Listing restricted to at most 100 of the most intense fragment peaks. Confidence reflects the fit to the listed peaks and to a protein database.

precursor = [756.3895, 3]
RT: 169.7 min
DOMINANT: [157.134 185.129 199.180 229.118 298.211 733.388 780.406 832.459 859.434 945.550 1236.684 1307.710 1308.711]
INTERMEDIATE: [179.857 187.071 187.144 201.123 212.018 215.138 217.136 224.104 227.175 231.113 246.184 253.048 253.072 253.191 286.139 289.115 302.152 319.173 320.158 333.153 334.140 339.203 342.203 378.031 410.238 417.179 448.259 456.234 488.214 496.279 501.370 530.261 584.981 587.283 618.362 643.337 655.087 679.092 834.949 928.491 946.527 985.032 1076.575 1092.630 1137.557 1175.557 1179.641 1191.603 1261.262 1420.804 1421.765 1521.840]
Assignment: LIGQQGDFFANMIVDAVMAVK
How sure: good
Could also be: none in contention
Molecular formula: C102H163N25O29S2
Mass error: -1.0 ppm
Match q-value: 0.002
Protein match: T-complex protein 1 subunit alpha (NEMVEDRAFT_v1g109595, A7S924)
Location: 110-130
Protein's organism: Nematostella vectensis
Residues the ladder does not order: G3-F8, F9-N11, A16-V17, M18-A19, V20-K21
Peak assignments: 199.180: a2; 227.175: b2; 246.184: y2; 286.139: internal VDA; 302.152: internal AVM; 333.153: internal FAN; 417.179: internal DAVM; 448.259: y4; 618.362: y6; 733.388: y7; 832.459: y8; 859.434: b8; 945.550: y9; 1076.575: y10; 1191.603: b11
Further peaks fit a co-eluting peptide: AILLDAFTIAGSDEVTFILKK, charge 3, m/z 755.76; its peaks: 185.129: b2; 298.211: b3; 1092.630: y9; 1236.684: y11; 1420.804: y13

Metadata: Organism: Nematostella vectensis. enzyme=trypsin. Data were collected with HCD fragmentation on Q Exactive.